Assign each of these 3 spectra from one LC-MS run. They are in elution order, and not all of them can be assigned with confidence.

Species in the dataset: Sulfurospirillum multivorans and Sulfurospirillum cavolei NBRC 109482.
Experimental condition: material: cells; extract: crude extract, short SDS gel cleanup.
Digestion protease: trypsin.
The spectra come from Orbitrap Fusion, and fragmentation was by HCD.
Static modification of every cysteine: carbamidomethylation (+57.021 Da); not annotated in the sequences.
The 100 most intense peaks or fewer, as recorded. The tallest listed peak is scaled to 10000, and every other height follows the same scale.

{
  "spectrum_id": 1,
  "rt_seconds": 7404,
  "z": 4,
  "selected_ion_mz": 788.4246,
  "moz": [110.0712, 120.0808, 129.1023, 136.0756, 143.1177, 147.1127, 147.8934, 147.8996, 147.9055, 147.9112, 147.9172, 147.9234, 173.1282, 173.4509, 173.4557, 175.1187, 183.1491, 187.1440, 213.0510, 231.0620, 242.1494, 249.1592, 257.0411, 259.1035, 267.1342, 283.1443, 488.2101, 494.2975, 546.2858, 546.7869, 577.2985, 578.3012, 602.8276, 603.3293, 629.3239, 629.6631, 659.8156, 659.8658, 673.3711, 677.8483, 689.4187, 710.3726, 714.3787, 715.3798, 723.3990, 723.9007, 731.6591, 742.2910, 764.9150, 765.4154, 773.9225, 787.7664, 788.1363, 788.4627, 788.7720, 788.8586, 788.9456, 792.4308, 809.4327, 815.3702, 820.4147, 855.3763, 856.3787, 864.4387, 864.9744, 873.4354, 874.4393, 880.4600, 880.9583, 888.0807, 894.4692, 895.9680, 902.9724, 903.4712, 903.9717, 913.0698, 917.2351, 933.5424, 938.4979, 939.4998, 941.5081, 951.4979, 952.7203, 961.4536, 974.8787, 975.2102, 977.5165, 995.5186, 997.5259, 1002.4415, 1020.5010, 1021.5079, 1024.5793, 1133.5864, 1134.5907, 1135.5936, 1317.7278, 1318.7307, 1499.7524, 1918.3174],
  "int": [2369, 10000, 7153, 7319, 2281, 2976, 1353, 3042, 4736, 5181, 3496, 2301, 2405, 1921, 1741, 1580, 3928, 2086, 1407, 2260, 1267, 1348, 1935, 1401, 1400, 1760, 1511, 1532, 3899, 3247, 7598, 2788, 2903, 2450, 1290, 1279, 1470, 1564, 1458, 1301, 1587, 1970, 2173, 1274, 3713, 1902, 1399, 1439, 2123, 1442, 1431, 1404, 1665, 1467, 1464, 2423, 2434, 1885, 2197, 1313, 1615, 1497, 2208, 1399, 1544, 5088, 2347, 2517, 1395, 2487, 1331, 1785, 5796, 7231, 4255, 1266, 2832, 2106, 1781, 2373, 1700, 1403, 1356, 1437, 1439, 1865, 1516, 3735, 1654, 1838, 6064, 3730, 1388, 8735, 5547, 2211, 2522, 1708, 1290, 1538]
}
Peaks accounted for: no assignments
ID: unassigned
Part of the spectrum fits: FHGGDNNLFYSLGFTIPFDAK [z=3] - 147.11 y1+, 577.30 y5+, 742.29 b7+, 855.38 b8+, 938.50 y8+, 995.52 y9+, 1002.44 b9+

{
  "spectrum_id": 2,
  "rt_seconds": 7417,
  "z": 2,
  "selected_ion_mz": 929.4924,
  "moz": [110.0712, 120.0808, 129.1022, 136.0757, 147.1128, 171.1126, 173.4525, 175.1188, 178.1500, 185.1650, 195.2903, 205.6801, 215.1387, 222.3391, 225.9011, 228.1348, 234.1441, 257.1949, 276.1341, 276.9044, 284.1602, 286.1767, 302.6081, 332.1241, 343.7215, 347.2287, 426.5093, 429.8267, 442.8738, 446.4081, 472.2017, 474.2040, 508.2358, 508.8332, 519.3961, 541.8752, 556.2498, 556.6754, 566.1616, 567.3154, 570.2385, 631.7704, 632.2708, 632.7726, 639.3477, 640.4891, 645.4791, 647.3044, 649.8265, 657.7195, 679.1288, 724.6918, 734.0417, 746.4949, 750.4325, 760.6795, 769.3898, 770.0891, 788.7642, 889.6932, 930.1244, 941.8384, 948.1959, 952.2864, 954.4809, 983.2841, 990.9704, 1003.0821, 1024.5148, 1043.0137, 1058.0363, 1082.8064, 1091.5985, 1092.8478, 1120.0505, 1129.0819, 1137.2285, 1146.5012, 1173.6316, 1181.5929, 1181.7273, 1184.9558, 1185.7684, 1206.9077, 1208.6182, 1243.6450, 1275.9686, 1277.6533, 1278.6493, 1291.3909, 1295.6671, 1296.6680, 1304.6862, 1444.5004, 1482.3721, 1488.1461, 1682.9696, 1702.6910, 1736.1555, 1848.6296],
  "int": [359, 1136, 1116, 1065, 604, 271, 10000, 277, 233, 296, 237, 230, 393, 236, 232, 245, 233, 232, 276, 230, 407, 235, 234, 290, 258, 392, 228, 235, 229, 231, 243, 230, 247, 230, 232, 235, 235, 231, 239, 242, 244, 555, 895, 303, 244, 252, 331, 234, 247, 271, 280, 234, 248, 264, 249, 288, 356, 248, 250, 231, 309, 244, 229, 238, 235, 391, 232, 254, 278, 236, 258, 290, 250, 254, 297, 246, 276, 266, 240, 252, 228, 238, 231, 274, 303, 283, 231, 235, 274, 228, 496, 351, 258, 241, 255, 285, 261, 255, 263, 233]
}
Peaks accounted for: no assignments
ID: no reliable match

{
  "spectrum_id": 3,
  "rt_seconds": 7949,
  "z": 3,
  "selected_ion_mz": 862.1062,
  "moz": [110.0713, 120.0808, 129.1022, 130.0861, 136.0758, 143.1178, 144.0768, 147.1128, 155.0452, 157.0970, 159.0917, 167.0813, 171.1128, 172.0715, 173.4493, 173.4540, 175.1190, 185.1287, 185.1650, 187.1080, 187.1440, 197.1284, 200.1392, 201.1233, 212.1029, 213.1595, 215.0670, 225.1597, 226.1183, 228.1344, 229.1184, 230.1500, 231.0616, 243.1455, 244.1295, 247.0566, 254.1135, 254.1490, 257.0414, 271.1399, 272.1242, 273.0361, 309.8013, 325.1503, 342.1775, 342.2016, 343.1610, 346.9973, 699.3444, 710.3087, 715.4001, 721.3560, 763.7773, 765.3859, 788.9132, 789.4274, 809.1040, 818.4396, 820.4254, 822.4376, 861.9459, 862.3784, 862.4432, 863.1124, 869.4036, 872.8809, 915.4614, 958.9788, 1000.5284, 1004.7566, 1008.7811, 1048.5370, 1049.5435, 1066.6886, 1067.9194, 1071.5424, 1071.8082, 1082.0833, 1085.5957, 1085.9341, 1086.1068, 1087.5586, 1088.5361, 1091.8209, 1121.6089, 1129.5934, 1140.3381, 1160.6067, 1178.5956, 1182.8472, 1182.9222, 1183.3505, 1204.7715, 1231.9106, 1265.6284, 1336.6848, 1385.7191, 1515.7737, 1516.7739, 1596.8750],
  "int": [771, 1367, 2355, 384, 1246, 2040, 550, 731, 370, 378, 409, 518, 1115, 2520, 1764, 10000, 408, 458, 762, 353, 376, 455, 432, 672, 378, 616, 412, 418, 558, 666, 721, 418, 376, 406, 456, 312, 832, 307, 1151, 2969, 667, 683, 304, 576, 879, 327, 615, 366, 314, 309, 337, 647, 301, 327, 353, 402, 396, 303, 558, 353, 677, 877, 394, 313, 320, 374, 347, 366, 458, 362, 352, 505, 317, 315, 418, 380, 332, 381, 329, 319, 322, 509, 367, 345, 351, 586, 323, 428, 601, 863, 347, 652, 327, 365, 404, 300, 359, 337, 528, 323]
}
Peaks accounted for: no assignments
ID: no confident match